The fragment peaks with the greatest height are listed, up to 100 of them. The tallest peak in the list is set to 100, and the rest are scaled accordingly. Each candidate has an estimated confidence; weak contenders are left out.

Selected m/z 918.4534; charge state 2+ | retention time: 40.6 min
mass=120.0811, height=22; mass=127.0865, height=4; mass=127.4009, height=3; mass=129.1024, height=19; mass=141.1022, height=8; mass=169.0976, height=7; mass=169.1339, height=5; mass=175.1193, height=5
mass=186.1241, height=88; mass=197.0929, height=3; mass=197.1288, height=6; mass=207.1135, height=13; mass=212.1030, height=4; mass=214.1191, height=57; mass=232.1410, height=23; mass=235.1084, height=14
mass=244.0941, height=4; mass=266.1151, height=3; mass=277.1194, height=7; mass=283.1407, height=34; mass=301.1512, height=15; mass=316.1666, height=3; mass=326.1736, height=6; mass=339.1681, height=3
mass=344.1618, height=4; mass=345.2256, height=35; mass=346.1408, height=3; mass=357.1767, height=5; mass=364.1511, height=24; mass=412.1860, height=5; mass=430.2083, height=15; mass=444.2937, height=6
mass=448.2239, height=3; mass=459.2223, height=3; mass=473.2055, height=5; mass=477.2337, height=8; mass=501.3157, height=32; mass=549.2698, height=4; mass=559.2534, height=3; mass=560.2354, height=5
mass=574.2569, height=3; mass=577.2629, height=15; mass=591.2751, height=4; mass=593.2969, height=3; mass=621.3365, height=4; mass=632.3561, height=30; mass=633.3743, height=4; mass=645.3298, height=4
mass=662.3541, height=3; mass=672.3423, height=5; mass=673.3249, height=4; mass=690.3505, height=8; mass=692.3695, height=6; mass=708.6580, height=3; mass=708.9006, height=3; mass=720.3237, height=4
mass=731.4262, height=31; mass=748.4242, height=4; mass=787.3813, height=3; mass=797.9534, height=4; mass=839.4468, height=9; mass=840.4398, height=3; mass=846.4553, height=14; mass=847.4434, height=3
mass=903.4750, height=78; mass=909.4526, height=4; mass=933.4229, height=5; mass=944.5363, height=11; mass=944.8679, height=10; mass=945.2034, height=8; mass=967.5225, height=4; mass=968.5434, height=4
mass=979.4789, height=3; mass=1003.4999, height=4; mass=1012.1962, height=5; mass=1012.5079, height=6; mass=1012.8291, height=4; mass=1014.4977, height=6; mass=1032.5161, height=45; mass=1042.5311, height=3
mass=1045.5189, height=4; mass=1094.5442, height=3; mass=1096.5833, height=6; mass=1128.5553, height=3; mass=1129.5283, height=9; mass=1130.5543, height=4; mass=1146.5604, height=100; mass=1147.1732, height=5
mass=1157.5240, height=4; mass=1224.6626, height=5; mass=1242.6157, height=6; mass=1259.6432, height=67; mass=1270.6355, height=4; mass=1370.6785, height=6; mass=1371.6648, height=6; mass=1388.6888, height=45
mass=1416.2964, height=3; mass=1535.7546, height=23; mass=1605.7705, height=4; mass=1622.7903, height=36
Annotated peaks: 175.1193: y1+, 232.1410: y2+, 345.2256: y3+, 444.2937: y4+, 501.3157: y5+, 632.3561: y6+, 731.4262: y7+, 846.4553: y8+, 903.4750: y9+, 1032.5161: y10+, 1146.5604: y11+, 1259.6432: y12+, 1388.6888: y13+, 1535.7546: y14+, 1622.7903: y15+, 214.1191: b2+, 301.1512: b3+, 448.2239: b4+, 577.2629: b5+, 690.3505: b6+, 1014.4977: y10-H2O+, 1128.5553: y11-H2O+, 1129.5283: y11-NH3+, 1242.6157: y12-NH3+, 1370.6785: y13-H2O+, 1371.6648: y13-NH3+, 1605.7705: y15-NH3+, 197.0929: b2-NH3+, 283.1407: b3-H2O+, 430.2083: b4-H2O+, 559.2534: b5-H2O+, 560.2354: b5-NH3+, 672.3423: b6-H2O+, 673.3249: b6-NH3+, 186.1241: a2+, 549.2698: a5+, 662.3541: a6+, 909.4526: p-H2O++, 207.1135: int(SF-CO), 235.1084: int(SF), 244.0941: int(NE), 277.1194: int(FE), 339.1681: int(ELN-H2O), 346.1408: int(SFE-H2O), 357.1767: int(ELN), 364.1511: int(SFE), 477.2337: int(SFEL), 120.0811: imm F
Top candidate: NVSFELNEGDVMGVLGR (0.99)
PTMs: none | Matched intensity: 79% | Bond coverage: 15 of 16 | Taxon: Methanococcus maripaludis | Order taken from the database: N1-V2

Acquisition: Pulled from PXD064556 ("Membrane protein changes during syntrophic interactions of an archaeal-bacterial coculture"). Species in the dataset: Nitratidesulfovibrio vulgaris str. Hildenborough and Methanococcus maripaludis S2. The study examines how membrane proteins change when the methanogenic archaeon Methanococcus maripaludis grows in syntrophic coculture with the bacterium Desulfovibrio vulgaris. Monocultures of each partner and cocultures were grown anaerobically in CCMA medium to stationary phase, in 5 biological replicates each, and analysed by label-free proteomics. Sample conditions: treatment: monoculture; material: whole cells; medium: CCMA medium, anaerobic, 37 °C; time: stationary phase. The peptides come from proteins digested with trypsin. Instrument: Orbitrap Exploris 480; fragmentation: HCD.